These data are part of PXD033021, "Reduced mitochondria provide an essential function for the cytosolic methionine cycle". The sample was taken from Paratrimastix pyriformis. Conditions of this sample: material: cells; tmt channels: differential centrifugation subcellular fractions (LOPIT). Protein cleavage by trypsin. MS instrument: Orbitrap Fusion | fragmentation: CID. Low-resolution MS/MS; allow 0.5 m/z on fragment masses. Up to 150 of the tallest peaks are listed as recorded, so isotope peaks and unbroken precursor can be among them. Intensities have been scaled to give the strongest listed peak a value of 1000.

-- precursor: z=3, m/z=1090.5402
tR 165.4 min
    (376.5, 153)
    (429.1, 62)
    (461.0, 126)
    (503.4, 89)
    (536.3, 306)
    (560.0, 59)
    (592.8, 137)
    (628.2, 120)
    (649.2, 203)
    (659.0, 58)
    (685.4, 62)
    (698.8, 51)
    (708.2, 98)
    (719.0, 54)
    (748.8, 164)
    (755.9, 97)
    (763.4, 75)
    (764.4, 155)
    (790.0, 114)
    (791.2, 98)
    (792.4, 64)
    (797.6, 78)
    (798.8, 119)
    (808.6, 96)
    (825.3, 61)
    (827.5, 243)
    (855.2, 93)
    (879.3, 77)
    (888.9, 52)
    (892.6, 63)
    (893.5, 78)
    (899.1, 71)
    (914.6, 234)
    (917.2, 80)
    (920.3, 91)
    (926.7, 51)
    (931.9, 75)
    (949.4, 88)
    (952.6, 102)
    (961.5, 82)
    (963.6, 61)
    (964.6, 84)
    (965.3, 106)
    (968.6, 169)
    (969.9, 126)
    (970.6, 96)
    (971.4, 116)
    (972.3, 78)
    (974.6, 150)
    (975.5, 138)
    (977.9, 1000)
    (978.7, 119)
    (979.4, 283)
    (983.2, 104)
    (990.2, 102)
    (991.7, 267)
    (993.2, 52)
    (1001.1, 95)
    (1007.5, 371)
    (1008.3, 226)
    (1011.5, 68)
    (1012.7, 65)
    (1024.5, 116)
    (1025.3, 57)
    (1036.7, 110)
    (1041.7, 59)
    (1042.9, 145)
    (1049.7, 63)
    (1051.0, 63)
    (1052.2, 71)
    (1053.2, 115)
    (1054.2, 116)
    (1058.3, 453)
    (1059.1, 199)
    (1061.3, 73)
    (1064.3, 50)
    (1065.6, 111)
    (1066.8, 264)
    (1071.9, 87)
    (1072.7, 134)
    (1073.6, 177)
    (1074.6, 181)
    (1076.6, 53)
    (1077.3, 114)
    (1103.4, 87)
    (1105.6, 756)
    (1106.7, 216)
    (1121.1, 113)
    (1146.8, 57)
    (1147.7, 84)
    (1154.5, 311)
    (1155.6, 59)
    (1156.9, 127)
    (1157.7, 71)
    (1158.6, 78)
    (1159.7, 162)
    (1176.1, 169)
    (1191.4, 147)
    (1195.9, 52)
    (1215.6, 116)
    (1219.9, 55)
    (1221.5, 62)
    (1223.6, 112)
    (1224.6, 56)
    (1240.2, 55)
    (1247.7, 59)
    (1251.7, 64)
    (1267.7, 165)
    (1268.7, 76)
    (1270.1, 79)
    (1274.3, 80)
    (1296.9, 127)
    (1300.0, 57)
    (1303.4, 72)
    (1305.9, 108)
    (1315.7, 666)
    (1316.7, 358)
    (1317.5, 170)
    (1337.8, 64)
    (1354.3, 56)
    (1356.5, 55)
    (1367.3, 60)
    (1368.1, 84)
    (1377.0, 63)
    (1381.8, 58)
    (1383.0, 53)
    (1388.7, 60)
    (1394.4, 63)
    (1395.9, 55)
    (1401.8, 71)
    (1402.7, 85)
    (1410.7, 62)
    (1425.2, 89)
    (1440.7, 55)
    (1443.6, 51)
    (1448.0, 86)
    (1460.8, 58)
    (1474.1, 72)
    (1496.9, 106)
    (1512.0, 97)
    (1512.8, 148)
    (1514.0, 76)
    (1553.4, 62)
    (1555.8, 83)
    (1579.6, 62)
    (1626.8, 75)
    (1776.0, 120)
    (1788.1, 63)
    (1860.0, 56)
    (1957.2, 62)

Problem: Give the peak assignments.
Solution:
- y2, 536.3
- y4, 764.4
- y5, 892.6
- y6, 1007.5
- y7, 1154.5
- y8, 1267.7
- y10, 1496.9
- y14++, 977.9
- y19++, 1240.2
- y22++, 1440.7
- b7, 1105.6
- b9, 1315.7
- b12, 1626.8
- b16++, 1058.3
- b22++, 1448.0
- a4, 763.4
- b7 isotope, 1106.7
- y7 isotope, 1155.6
- y8 isotope, 1268.7
- b9 isotope, 1316.7

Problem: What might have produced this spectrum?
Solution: (tmt)-C(cam)C(cam)LQEGQPLPVDFTQLFDQDLC(cam)K(tmt) - 99%